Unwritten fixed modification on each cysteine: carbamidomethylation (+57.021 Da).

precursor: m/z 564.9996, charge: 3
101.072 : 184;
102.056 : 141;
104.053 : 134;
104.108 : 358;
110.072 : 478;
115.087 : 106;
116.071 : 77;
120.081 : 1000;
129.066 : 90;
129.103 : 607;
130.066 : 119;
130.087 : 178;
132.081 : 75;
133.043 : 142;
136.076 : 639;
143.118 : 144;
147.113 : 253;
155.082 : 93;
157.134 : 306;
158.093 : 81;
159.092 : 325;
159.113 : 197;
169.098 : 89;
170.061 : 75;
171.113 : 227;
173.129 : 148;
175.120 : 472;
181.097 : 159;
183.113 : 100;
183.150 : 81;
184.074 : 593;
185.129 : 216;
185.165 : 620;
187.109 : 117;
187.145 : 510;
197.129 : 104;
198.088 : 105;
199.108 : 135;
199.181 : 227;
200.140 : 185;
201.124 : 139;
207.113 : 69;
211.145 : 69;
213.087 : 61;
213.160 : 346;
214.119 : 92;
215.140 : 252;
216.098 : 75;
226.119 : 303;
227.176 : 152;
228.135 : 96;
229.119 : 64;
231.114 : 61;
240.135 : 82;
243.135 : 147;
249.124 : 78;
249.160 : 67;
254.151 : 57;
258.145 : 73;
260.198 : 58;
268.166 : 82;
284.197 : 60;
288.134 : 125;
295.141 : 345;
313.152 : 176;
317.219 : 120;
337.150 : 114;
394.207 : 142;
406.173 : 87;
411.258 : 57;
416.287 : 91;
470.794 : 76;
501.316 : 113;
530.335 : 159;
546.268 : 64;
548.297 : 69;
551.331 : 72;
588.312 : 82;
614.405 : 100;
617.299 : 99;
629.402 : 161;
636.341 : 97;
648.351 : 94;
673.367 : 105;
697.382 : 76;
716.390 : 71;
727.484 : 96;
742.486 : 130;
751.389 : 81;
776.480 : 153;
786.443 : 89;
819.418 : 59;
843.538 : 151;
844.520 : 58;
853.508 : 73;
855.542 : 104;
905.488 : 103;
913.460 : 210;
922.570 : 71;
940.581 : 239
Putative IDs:
#1 VLEPQSVPTLVNVGLK 99%
Formula: C77H133N19O23
Theoretical neutral mass: 1691.9822 Da
Precursor error: -3.1 ppm
Backbone bonds with an ion: 10 of 15
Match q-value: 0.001
Organism: Neurospora crassa
Specificity: one end was not made by the enzyme
Assignments:
101.072,imm Q
102.056,imm E
129.103,y1-H2O+
130.087,y1-NH3+
147.113,y1+
159.113,y3++
185.165,a2+
213.160,b2+
260.198,y2+
317.219,y3+
416.287,y4+
470.794,y9++
530.335,y5+
629.402,y6+
636.341,b6-H2O+
742.486,y7+
843.538,y8+
922.570,y9-H2O+
940.581,y9+

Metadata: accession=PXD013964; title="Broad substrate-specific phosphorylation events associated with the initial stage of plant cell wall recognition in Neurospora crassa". Organism(s): Neurospora crassa. Experimental condition: strain: FGSC 2489; genotype: wild type; medium: Vogel's salts, pre-grown on 2% sucrose; treatment: cellobiose; dose: 0.5%; time: 2 minute. The protease used was trypsin. The instrument used was Q Exactive.